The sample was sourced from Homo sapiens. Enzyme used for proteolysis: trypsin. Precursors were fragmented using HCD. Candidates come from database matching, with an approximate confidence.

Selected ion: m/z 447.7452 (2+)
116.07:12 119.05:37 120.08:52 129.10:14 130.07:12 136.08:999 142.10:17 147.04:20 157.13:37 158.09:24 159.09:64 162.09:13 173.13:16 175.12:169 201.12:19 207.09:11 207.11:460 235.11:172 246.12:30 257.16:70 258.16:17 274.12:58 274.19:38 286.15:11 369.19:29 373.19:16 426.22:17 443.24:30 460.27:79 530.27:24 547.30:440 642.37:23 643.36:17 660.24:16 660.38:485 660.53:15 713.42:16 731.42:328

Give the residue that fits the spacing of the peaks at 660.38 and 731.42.
Between the peaks lies a gap of 71.04, matching alanine (A), for which the residue mass is 71.04.

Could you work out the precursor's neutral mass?
Result 893.476 Da; calc: (m/z − 1.00728) × 2.

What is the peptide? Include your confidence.
YAISWVR
Estimated confidence: almost certain, 99%

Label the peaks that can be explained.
[(136.08, "imm Y"), (158.09, "y1-NH3"), (159.09, "imm W"), (173.13, "int. IS-CO"), (175.12, "y1"), (201.12, "int. IS"), (207.11, "a2"), (235.11, "b2"), (246.12, "int. SW-CO"), (257.16, "y2-NH3"), (258.16, "int. WV-CO"), (274.12, "int. SW"), (274.19, "y2"), (286.15, "int. WV"), (373.19, "int. SWV"), (443.24, "y3-NH3"), (460.27, "y3"), (530.27, "y4-NH3"), (547.30, "y4"), (642.37, "y5-H2O"), (660.38, "y5"), (713.42, "y6-H2O"), (731.42, "y6")]

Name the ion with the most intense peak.
The peak at m/z 136.08 comes from imm Y, that is, the immonium ion of tyrosine.